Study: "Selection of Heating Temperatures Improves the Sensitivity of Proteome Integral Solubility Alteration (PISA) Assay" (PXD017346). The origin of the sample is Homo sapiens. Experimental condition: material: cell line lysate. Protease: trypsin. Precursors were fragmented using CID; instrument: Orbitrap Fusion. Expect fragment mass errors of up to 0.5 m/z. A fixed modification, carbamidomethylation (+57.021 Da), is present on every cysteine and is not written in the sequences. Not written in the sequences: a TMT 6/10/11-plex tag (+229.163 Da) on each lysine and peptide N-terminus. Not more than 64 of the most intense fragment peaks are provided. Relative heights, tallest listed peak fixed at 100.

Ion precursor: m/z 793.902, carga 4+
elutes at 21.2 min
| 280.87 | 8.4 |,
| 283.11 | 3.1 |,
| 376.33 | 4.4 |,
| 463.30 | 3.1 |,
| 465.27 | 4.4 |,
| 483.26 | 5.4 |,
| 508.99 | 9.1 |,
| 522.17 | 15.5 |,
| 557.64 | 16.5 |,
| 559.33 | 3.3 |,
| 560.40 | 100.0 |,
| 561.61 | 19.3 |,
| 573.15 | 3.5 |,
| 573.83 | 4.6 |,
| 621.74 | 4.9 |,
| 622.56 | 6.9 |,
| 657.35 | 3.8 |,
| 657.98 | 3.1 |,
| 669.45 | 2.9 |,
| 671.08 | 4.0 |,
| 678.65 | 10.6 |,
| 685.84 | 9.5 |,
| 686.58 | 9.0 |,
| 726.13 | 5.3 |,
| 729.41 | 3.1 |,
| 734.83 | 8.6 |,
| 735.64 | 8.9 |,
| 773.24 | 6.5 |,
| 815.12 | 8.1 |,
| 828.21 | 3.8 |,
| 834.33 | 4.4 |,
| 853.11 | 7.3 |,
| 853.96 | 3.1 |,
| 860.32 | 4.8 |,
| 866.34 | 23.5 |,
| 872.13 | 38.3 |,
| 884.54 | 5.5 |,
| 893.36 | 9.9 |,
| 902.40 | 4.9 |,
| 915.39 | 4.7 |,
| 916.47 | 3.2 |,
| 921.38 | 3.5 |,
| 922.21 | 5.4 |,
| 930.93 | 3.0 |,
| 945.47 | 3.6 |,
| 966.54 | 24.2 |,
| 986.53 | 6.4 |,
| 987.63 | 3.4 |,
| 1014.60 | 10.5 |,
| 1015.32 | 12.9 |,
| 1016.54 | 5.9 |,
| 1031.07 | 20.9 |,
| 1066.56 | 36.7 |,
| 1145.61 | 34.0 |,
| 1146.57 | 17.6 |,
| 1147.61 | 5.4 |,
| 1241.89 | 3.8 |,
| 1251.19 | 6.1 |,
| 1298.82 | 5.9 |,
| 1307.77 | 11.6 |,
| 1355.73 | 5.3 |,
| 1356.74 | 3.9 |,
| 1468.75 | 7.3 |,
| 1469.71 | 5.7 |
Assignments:
376.33  y1+
463.30  y2+
560.40  y3+
280.87  y3++
522.17  y8++
557.64  y9++
657.35  y11++
685.84  y12++
729.41  y13++
773.24  y14++
853.11  y15++
1014.60  y18++
508.99  b8++
1145.61  b9+
678.65  b11++
1468.75  b12+
734.83  b12++
815.12  b13++
893.36  b15-H2O++ or b15-NH3++
1146.57  b9+ M+1
1469.71  b12+ M+1
Candidates:
#1 QGAESDQAEPIICSSGAEAPANSLPSK | 0.99
Molecular formula: C127[13C]8H220N34[15N]2O49S
Theoretical neutral mass: 3171.5760 Da
Backbone bonds with an ion: 13 of 26
Neutral mass: 3171.579 Da
Stretches of unproven order: Q1-A8, P10-I11, A17-E18, P20-L24